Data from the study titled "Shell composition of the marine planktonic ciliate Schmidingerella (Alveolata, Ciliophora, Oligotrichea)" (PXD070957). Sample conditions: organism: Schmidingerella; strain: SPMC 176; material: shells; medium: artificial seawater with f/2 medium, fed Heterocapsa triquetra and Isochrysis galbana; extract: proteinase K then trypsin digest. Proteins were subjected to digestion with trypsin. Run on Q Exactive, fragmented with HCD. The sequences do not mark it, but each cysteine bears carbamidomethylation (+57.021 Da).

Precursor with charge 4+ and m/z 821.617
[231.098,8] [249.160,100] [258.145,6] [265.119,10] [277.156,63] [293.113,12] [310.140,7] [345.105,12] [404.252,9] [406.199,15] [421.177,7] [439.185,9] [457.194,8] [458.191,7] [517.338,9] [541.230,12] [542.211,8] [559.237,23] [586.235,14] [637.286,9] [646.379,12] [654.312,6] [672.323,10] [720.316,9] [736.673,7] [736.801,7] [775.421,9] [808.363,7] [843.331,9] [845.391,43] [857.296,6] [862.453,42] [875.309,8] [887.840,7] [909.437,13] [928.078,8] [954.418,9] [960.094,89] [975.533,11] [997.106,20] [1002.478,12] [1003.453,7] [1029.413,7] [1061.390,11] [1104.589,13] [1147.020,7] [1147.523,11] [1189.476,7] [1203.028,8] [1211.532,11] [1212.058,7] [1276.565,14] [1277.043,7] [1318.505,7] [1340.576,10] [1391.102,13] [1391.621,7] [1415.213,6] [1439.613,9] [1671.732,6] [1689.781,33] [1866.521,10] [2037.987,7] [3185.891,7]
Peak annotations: 404.252 y3 +KEK, 517.338 y4 +L, 646.379 y5 +E, 775.421 y6 +E, 862.453 y7 +S, 975.533 y8 +I, 1104.589 y9 +E, 1689.781 y14, 845.391 y14++, 909.437 y15++ +K, 1002.478 y16++ +W, 1147.020 y18++ +CE, 1211.532 y19++ +E, 1340.576 y21++ +EE, 1391.102 y22++ +T, 1439.613 y23++ +P, 960.094 y23+++, 720.316 y23++++, 277.156 b2 +IY, 406.199 b3 +E, 1003.453 b24+++, 258.145 y2-H2O, 1203.028 y19-NH3++, 249.160 a2, 231.098 TE internal, 265.119 YE-CO internal, 293.113 YE internal, 457.194 EPTE internal, 586.235 PTEEE internal, 1147.523 y18++ M+1
Candidate: IYEPTEEECEWKPDEEDEISEELKEK
P(correct): 0.99
Formula: C141H211N31O57S | Intensity explained: 67% | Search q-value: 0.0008 | Precursor neutral mass: 3282.439 Da | Cleavage: one end was not made by the enzyme | Order not shown by the fragments: I1-Y2, C9-E10, P13-D17, E25-K26